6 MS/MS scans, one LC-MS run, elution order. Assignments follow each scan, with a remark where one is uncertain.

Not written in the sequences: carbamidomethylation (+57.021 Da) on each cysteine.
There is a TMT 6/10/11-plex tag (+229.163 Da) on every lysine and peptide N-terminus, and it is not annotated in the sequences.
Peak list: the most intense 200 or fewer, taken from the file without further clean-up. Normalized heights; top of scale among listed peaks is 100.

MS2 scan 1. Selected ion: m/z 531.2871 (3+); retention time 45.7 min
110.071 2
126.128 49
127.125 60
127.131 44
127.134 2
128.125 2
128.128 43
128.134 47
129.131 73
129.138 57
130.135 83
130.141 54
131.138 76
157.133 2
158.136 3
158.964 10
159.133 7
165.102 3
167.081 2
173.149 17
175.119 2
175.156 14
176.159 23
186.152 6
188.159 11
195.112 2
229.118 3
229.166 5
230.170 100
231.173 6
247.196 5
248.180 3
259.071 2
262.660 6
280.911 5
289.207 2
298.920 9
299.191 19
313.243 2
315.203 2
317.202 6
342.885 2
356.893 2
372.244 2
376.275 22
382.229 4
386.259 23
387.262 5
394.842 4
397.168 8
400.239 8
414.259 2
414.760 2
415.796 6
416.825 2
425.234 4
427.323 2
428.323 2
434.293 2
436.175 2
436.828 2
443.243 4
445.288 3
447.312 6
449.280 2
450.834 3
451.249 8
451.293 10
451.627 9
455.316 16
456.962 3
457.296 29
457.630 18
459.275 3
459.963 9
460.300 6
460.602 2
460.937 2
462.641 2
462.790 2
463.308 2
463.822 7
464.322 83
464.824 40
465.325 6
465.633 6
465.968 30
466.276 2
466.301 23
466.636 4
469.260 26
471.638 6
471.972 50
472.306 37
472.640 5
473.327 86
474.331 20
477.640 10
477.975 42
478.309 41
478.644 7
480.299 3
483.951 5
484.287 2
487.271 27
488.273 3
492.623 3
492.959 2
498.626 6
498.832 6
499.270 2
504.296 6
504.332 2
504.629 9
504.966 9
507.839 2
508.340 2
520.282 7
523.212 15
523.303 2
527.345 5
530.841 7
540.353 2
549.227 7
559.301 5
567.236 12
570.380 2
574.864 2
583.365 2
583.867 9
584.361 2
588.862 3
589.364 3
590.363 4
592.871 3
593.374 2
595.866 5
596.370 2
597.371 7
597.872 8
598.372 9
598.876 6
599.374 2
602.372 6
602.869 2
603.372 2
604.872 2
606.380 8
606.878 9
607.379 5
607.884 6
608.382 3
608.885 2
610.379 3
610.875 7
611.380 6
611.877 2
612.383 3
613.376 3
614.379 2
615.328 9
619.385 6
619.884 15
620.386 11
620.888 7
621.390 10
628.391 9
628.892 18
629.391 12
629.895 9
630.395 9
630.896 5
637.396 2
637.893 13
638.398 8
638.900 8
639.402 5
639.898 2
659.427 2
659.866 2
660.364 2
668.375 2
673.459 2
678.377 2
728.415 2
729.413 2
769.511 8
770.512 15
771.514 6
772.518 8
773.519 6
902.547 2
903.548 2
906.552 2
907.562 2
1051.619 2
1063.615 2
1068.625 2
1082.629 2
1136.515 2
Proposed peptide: S[+79.9663]TS[+79.9663]PKPK (low, 60%); else ST[+79.9663]S[+79.9663]PKPK (low, 40%)
The fragments leave the site open.
Explained peaks (first sequence): reporter ion (126.128) | reporter ion (127.125) | reporter ion (127.131) | reporter ion (127.134) | reporter ion (128.125) | reporter ion (128.128) | reporter ion (128.134) | reporter ion (129.131) | reporter ion (129.138) | reporter ion (130.135) | reporter ion (130.141) | reporter ion (131.138) | tag ion (230.170) | tag ion iso1 (231.173) | y1 (376.275) | b1 (397.168) | b2-98 (400.239) | y3^2 (415.796) | y2-18 (455.316) | y4^2 (464.322) | y4^2 iso1 (464.824) | y4^2 iso2 (465.325) | y2 (473.327) | y2 iso1 (474.331) | p-98^3 (498.626) | y5-98^2 (498.832) | b3-98 (567.236)

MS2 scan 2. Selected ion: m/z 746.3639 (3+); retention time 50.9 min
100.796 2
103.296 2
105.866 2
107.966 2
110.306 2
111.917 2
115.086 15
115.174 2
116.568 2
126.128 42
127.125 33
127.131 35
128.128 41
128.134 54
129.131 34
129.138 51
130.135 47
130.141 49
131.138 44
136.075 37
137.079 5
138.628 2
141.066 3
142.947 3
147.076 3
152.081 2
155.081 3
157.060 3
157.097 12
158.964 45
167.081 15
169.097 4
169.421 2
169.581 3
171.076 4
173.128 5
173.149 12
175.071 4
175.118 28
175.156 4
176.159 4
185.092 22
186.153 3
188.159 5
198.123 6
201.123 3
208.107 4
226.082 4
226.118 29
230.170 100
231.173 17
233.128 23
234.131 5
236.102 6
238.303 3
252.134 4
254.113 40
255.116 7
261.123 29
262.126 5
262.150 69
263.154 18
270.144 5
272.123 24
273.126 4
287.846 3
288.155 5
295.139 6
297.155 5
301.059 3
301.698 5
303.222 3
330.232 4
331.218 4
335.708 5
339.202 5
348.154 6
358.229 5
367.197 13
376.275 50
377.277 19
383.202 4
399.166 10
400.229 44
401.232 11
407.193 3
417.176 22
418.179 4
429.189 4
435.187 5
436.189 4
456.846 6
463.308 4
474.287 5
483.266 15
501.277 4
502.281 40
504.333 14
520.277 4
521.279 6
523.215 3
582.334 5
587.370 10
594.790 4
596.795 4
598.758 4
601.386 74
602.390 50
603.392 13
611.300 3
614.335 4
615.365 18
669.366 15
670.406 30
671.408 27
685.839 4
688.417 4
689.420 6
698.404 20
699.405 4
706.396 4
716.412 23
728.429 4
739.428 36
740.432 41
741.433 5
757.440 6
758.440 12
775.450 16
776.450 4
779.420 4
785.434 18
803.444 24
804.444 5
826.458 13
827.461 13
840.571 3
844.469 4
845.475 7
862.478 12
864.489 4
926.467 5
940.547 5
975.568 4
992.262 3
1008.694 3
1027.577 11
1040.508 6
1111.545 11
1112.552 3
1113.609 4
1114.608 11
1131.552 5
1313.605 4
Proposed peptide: QGSITSPQANEQSVT[+79.9663]PQR (medium, 80%); else QGSITSPQANEQS[+79.9663]VTPQR (very low, 15%)
The fragments leave the site open.
Explained peaks (first sequence): reporter ion (126.128) | reporter ion (127.125) | reporter ion (127.131) | reporter ion (128.128) | reporter ion (128.134) | reporter ion (129.131) | reporter ion (129.138) | reporter ion (130.135) | reporter ion (130.141) | reporter ion (131.138) | y1 (175.118) | tag ion (230.170) | tag ion iso1 (231.173) | int PQA (297.155) | a1 (330.232) | b1 (358.229) | y3-17 (383.202) | y3 (400.229) | y3 iso1 (401.232) | a3 (474.287) | y4-98 (483.266) | b3 (502.281) | y5-98 (582.334) | a4 (587.370) | b4 (615.365) | y6-98 (669.366) | a5 (688.417) | b5-18 (698.404) | b5-18 iso1 (699.405) | b5 (716.412) | a6 (775.450) | a6 iso1 (776.450) | b6-18 (785.434) | b6 (803.444) | b6 iso1 (804.444) | y8-98 (926.467) | y9-98 (1040.508) | y10-98 (1111.545) | y10-98 iso1 (1112.552)

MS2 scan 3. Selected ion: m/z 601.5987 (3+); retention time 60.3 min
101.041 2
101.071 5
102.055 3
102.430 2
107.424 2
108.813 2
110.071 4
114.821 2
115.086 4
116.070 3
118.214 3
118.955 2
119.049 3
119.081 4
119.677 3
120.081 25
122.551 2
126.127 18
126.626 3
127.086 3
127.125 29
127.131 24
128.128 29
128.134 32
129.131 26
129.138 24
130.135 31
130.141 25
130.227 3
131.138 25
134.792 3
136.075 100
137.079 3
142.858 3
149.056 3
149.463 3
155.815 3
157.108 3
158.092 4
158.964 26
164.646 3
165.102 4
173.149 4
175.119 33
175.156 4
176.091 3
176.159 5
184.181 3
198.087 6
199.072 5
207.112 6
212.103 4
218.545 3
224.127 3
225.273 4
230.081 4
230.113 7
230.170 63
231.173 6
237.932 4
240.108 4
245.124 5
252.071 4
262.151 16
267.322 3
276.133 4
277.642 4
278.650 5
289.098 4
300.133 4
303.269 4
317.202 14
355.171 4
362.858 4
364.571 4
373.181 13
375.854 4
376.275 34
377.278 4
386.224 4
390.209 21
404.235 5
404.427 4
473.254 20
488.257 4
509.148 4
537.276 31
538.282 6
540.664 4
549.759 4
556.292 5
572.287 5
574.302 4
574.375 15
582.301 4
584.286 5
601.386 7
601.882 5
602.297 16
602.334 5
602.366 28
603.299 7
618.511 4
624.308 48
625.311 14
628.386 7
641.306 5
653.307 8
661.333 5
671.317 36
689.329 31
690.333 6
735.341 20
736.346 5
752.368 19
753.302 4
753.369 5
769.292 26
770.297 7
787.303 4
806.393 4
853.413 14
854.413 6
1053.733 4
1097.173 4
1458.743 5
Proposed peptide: SSS[+79.9663]ESYTQSFQSR (fairly high, 90%); else SSSES[+79.9663]YTQSFQSR (very low, 5%)
The fragments leave the site open.
Explained peaks (first sequence): immonium Q (101.071) | immonium E (102.055) | immonium F (120.081) | reporter ion (126.127) | reporter ion (127.125) | reporter ion (127.131) | reporter ion (128.128) | reporter ion (128.134) | reporter ion (129.131) | reporter ion (129.138) | reporter ion (130.135) | reporter ion (130.141) | reporter ion (131.138) | immonium Y (136.075) | immonium Y iso1 (137.079) | y1-18 (157.108) | y1-17 (158.092) | y1 (175.119) | int TQ-18 (212.103) | int TQ (230.113) | tag ion (230.170) | tag ion iso1 (231.173) | y2-17 (245.124) | y2 (262.151) | int FQ (276.133) | b1 (317.202) | y3-17 (373.181) | b2-18 (386.224) | y3 (390.209) | b2 (404.235) | b3-98 (473.254) | y4 (537.276) | y4 iso1 (538.282) | y5 (624.308) | y5 iso1 (625.311) | b5-98 (689.329) | b5-98 iso1 (690.333) | y6-17 (735.341) | y6-17 iso1 (736.346) | y6 (752.368) | y6 iso1 (753.369) | b5-18 (769.292) | b5-18 iso1 (770.297) | b5 (787.303) | y7 (853.413) | y7 iso1 (854.413)

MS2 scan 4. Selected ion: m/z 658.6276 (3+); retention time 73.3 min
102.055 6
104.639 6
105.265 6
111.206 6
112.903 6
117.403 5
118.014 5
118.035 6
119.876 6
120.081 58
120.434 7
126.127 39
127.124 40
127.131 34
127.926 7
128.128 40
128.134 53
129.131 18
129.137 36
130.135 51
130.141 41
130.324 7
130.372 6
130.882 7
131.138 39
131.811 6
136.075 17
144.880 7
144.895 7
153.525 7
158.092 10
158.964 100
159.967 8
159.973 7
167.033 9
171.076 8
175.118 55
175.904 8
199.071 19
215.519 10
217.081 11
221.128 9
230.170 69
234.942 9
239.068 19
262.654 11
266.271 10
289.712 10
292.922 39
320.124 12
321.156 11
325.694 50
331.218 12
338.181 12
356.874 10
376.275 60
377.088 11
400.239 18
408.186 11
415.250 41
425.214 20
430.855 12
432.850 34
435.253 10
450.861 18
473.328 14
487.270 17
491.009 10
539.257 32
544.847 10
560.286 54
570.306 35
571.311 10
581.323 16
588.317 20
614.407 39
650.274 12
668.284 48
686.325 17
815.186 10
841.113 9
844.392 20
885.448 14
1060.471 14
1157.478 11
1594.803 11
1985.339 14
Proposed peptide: TS[+79.9663]STLDSEGTFNSYR (medium, 80%); else TSS[+79.9663]TLDSEGTFNSYR (very low, 15%)
The fragments leave the site open.
Explained peaks (first sequence): immonium E (102.055) | immonium F (120.081) | reporter ion (126.127) | reporter ion (127.124) | reporter ion (127.131) | reporter ion (128.128) | reporter ion (128.134) | reporter ion (129.131) | reporter ion (129.137) | reporter ion (130.135) | reporter ion (130.141) | reporter ion (131.138) | immonium Y (136.075) | y1-17 (158.092) | y1 (175.118) | tag ion (230.170) | y2-17 (321.156) | b1 (331.218) | y2 (338.181) | b2-98 (400.239) | y3-17 (408.186) | y3 (425.214) | b3-98 (487.270) | y4 (539.257) | b4-98 (588.317) | b4-18 (668.284) | y5 (686.325) | y7 (844.392) | y9 (1060.471) | y10-18 (1157.478)

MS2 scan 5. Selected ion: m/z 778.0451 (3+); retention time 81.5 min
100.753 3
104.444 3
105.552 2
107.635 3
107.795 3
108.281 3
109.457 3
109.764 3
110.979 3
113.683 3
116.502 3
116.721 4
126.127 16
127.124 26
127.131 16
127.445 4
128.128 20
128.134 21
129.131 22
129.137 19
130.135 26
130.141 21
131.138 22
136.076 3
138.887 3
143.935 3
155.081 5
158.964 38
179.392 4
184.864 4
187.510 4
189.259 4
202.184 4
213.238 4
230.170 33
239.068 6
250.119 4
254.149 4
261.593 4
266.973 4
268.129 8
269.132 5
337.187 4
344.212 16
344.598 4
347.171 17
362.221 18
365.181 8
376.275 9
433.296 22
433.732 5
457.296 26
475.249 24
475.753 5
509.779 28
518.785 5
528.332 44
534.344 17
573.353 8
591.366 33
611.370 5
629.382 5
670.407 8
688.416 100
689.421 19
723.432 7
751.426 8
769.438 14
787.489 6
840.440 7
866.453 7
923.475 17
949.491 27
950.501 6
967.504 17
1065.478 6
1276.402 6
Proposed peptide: NLATS[+79.9663]ADT[+79.9663]PPSTVPGTGK (fairly high, 85%)
Explained peaks: reporter ion (126.127) | reporter ion (127.124) | reporter ion (127.131) | reporter ion (128.128) | reporter ion (128.134) | reporter ion (129.131) | reporter ion (129.137) | reporter ion (130.135) | reporter ion (130.141) | reporter ion (131.138) | int PG (155.081) | tag ion (230.170) | int VPG (254.149) | b1 (344.212) | y1 (376.275) | y2 (433.296) | b2 (457.296) | b3 (528.332) | y3 (534.344) | y4-18 (573.353) | y4 (591.366) | b4-18 (611.370) | b4 (629.382) | y5-18 (670.407) | y5 (688.416) | y5 iso1 (689.421) | b6-98 (769.438) | y6 (787.489) | b8-98 (1065.478)

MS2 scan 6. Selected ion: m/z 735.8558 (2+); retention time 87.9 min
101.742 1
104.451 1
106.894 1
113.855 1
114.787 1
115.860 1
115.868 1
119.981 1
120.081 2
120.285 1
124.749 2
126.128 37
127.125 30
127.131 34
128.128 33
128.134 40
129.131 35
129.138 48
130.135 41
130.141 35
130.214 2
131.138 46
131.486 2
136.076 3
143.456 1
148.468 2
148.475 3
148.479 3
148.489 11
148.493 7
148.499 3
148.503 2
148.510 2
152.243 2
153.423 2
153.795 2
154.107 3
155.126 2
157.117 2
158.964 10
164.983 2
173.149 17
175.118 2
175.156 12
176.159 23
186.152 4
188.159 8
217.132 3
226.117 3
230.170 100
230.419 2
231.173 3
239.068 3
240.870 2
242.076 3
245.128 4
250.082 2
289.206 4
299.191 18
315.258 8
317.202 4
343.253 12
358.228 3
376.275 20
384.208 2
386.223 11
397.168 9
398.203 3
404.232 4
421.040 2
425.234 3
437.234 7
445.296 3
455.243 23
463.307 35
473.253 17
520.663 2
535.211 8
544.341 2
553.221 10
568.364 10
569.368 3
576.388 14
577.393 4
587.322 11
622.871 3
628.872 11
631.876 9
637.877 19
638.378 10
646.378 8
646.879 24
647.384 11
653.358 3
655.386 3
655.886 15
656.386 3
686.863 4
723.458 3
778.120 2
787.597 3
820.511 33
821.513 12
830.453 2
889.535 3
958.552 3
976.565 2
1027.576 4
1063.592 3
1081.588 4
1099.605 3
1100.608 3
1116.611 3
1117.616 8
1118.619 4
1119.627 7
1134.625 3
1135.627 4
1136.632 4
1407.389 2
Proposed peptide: S[+79.9663]SS[+79.9663]PFLSK (fairly high, 95%)
Explained peaks: immonium F (120.081) | reporter ion (126.128) | reporter ion (127.125) | reporter ion (127.131) | reporter ion (128.128) | reporter ion (128.134) | reporter ion (129.131) | reporter ion (129.138) | reporter ion (130.135) | reporter ion (130.141) | reporter ion (131.138) | tag ion (230.170) | tag ion iso1 (231.173) | y1 (376.275) | b2-98 (386.223) | b1 (397.168) | y2-18 (445.296) | y2 (463.307) | b3-98 (553.221) | y3 (576.388) | y3 iso1 (577.393) | p-98^2 (686.863) | y4 (723.458) | y5 (820.511) | y5 iso1 (821.513) | y6-98 (889.535) | y7-98 (976.565)

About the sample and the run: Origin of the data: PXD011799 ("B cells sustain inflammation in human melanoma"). The sample derives from Homo sapiens. Recorded for this sample: material: EBV-immortalized B cells (peripheral blood and tumor-associated); extract: TiO2 phosphopeptide enrichment; fraction: 9. Proteins were cut into peptides with trypsin. The peptide ions were fragmented by HCD; the mass spectrometer was Orbitrap Fusion Lumos.